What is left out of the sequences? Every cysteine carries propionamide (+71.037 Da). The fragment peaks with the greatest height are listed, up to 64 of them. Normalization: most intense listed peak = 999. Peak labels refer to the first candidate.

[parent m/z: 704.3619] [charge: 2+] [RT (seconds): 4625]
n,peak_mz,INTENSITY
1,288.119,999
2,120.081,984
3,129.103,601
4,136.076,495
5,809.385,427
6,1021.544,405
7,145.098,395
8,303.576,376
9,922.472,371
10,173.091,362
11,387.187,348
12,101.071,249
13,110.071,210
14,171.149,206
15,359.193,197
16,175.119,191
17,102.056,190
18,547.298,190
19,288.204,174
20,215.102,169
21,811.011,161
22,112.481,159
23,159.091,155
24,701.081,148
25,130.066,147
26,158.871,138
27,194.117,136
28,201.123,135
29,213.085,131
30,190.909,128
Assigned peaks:
m/z 547.298: y5
m/z 809.385: y7
m/z 922.472: y8
m/z 1021.544: y9
m/z 173.091: b2
m/z 288.119: b3
m/z 387.187: b4
m/z 129.103: y1-H2O
m/z 145.098: a2
m/z 359.193: a4
Assignment: TADVVIMMLDATK
Conf.: almost certain, 99%
Modifications: none
Monoisotopic mass: 1406.7149 Da
Intensity explained: 48%
Cleavages seen: 6 of 12
Measured neutral mass: 1406.709 Da
Residues whose order the peaks leave open: T1-A2, L9-K13

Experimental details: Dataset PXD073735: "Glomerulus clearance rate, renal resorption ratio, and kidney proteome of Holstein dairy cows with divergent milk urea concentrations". Species sampled: Bos taurus. Recorded for this sample: strain: German Holstein; material: kidney cortex and medulla; medium: total mixed ration, 15% crude protein. Digestion enzyme: trypsin. The measurements were made on Q Exactive HF.